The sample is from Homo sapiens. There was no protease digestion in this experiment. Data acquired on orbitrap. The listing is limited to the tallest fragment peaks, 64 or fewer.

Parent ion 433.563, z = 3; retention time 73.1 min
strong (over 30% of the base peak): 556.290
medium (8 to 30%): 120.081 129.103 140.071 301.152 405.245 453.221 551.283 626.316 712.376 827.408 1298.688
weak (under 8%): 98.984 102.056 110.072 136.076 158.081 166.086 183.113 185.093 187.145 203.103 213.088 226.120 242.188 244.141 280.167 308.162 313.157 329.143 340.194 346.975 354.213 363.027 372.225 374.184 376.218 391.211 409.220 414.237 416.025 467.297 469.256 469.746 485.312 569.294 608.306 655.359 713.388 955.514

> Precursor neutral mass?
The neutral mass is 1297.667 Da, from (m/z − 1.00728) × 3.

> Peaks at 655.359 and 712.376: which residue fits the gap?
Difference 57.017, in line with glycine (G) (residue mass 57.021).

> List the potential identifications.
ETIKDGVSRFF
Reliability: 0.99

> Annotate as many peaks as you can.
102.056 a1; 120.081 imm(F); 166.086 y1; 203.103 a2; 213.088 b2-H2O; 242.188 int IK; 244.141 int SR; 301.152 int KDG; 313.157 y2; 391.211 int SRF; 414.237 int IKDG; 469.256 y3; 469.746 y8-NH3²⁺; 556.290 y4; 569.294 b5-H2O; 626.316 b6-H2O; 655.359 y5; 712.376 y6; 827.408 y7; 955.514 y8

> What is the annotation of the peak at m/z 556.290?
m/z 556.290 represents y4, namely the last 4 residues (SRFF), charge 1+.

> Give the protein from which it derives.
Inositol polyphosphate multikinase (IPMK, Q8NFU5), residues 205 to 215.